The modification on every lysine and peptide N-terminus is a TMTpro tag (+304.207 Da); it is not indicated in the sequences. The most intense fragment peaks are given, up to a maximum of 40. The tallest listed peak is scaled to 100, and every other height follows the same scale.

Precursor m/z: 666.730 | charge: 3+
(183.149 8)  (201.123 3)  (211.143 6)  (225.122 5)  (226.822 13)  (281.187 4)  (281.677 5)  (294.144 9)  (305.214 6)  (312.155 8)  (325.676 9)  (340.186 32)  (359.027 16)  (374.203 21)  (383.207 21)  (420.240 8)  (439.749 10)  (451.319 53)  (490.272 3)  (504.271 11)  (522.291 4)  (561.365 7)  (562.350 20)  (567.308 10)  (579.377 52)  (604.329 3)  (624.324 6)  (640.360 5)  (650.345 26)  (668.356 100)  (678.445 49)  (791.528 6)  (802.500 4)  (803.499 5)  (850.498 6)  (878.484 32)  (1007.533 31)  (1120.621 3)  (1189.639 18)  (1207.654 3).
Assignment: DFTPIELSIVQK [high]
PTMs: only the fixed ones | Formula: C80[13C]14H154N16[15N]4O26 | Taxon: Bdellovibrio bacteriovorus | Order taken from the database: P4-I5
Fragment annotation:
(183.149 8) [int PI-CO]  (201.123 3) [int LS]  (211.143 6) [int PI]  (225.122 5) [n/a]  (226.822 13) [n/a]  (281.187 4) [n/a]  (281.677 5) [y2-NH3^2]  (294.144 9) [n/a]  (305.214 6) [whole tag]  (312.155 8) [n/a]  (325.676 9) [n/a]  (340.186 32) [int PIE]  (359.027 16) [n/a]  (374.203 21) [n/a]  (383.207 21) [n/a]  (420.240 8) [b1]  (439.749 10) [n/a]  (451.319 53) [y1]  (490.272 3) [n/a]  (504.271 11) [n/a]  (522.291 4) [n/a]  (561.365 7) [y2-H2O]  (562.350 20) [y2-NH3]  (567.308 10) [b2]  (579.377 52) [y2]  (604.329 3) [n/a]  (624.324 6) [n/a]  (640.360 5) [a3]  (650.345 26) [b3-H2O]  (668.356 100) [b3]  (678.445 49) [y3]  (791.528 6) [y4]  (802.500 4) [n/a]  (803.499 5) [n/a]  (850.498 6) [a5]  (878.484 32) [b5]  (1007.533 31) [b6]  (1120.621 3) [b7]  (1189.639 18) [b8-H2O]  (1207.654 3) [b8].

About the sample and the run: Taxon: Bdellovibrio bacteriovorus HD100. Sample conditions: strain: HD100 and K-12 MG1655; material: cell pellet; genotype: wild type; medium: Ca/HEPES buffer. Digested with trypsin. MS/MS acquired on Orbitrap Fusion Lumos.